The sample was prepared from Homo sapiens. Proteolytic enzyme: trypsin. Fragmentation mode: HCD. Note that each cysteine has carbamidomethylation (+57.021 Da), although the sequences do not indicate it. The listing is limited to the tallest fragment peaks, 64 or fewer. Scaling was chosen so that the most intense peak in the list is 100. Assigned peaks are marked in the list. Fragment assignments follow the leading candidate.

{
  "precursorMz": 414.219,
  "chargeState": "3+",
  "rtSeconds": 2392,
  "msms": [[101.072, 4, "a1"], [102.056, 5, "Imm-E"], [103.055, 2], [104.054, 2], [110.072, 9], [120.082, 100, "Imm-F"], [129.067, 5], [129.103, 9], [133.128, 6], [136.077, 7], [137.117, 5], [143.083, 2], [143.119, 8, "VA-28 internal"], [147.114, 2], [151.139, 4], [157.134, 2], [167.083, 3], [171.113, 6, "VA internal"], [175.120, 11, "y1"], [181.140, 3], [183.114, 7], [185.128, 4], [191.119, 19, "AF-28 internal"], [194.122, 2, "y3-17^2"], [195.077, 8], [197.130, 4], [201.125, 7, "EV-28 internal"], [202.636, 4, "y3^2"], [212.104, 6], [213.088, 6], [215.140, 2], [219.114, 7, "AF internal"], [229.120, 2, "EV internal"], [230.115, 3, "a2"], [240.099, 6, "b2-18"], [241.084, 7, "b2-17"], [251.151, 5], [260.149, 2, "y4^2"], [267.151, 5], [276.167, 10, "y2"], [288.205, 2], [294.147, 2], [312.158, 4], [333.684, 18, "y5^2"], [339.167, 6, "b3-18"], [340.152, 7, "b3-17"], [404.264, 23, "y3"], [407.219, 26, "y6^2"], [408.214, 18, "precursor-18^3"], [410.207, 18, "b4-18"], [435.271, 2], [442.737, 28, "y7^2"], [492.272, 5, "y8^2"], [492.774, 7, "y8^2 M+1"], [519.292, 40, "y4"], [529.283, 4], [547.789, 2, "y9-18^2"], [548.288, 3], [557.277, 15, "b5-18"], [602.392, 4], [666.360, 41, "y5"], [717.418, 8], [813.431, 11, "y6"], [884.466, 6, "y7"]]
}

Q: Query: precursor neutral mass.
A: Evaluating 3 × (m/z − 1.00728) gives 1239.635 Da.

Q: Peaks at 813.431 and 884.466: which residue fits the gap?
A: Measured gap 71.035 versus residue mass 71.037: a match to alanine (A).

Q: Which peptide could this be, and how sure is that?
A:
* QEVAFFDKTR | firm

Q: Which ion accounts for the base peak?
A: Identity of m/z 120.082: Imm-F - the immonium ion of phenylalanine.

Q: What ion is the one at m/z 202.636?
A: m/z 202.636 is y3^2: the last 3 residues (KTR), charge 2+.

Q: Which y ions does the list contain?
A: y1, y2, y3, y4, y5, y6, y7 and y8.